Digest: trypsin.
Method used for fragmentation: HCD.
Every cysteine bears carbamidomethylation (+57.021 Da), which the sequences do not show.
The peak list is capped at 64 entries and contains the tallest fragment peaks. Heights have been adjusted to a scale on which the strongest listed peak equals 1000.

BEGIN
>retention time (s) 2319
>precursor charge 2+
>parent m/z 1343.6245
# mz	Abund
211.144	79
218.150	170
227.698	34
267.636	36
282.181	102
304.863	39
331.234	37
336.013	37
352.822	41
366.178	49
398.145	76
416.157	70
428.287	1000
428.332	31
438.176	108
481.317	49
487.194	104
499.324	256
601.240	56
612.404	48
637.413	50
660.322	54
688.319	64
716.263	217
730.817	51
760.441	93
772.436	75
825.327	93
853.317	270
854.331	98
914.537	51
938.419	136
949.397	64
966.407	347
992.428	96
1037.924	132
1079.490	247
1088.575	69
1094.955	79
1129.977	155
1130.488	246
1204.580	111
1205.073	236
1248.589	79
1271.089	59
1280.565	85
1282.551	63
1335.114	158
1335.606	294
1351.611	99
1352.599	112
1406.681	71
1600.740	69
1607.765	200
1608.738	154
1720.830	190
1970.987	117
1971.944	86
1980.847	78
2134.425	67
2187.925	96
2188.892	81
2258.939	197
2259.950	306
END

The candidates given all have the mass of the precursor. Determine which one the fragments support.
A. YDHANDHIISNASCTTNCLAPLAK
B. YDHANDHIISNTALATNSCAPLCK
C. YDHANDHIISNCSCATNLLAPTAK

Option A. Ion matches (b and y): 25 for A, 13 for B and 14 for C.

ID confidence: very high
Ions assigned:
int(PL): 211.144
y2: 218.150
int(LAP): 282.181
y3: 331.234
int(DHI): 366.178
b3-H2O: 398.145
b3: 416.157
y4: 428.287
int(DHAN): 438.176
b4: 487.194
y5: 499.324
b5: 601.240
y6: 612.404
b6: 716.263
y7: 772.436
a7: 825.327
b7: 853.317
b8: 966.407
b18²⁺: 1037.924
b9: 1079.490
y10: 1088.575
b20²⁺: 1129.977
b20²⁺ 13C: 1130.488
y22²⁺: 1204.580
y22²⁺ 13C: 1205.073
b11: 1280.565
precursor-NH3²⁺: 1335.114
precursor-NH3²⁺ 13C: 1335.606
b12: 1351.611
y13: 1406.681
y15: 1607.765
y16: 1720.830
y18: 1970.987
b19: 2187.925
b20: 2258.939
b20 13C: 2259.950